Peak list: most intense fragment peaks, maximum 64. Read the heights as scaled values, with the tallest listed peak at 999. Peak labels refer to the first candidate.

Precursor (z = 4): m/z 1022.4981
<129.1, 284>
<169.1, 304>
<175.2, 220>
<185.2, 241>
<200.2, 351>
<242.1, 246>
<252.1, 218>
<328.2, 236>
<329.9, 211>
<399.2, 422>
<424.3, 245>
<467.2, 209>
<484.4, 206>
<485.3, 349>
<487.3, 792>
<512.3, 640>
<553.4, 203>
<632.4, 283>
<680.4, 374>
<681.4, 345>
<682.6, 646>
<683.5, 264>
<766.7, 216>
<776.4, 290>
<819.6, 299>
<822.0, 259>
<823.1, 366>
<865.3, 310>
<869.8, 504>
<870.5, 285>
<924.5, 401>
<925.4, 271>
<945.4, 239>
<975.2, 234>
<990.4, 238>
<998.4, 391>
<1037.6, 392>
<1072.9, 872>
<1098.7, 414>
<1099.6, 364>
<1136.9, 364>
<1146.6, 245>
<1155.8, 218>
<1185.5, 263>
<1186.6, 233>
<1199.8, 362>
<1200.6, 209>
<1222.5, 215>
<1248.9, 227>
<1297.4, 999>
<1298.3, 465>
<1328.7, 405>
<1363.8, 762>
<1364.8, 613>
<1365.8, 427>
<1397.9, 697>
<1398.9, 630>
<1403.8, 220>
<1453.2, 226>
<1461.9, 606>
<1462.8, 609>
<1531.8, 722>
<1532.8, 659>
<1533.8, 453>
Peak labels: 553.4: y4, 682.6: y5 +E, 819.6: y6 +H, 1155.8: y17(2+), 1248.9: y19(2+) +VS, 1297.4: y20(2+) +P, 865.3: y20(3+), 1397.9: y23(2+) +GGS, 1461.9: y25(2+) +GA, 975.2: y25(3+), 924.5: b9, 1037.6: b10 +I, 1222.5: b12 +QG, 129.1: y1-H2O, 998.4: b28(3+) or y15(2+), 683.5: y5 M+1, 925.4: b9 M+1
Ranking:
1. VNGSSHVENIQGAGGSPVSWEHFFHSLMLYHEHLRK | 90%
Mods: none | Chemical formula: C183H268N54O52S | Matched intensity: 27% | Bonds covered: 11 of 35 | Protein match: Nuclear pore complex protein Nup205 (NUP205, Q92621) | Protein positions: 536-571 | Species: Homo sapiens | Measured neutral mass: 4085.963 Da | Order taken from the database: V1-N9, G14-S16, V18-S19, W20-Y30, H33-K36

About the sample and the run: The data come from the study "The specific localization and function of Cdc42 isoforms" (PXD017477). In terms of species, the sample is from Homo sapiens. Recorded for this sample: strain: HEK; material: cell lysate; extract: GFP-Trap immunoprecipitation, on-bead trypsin/LysC digest; time: 2 days after transfection. Proteolysis was carried out with trypsin. Instrument = Orbitrap Fusion; fragmentation = HCD. Fragment tolerance: 0.5 m/z.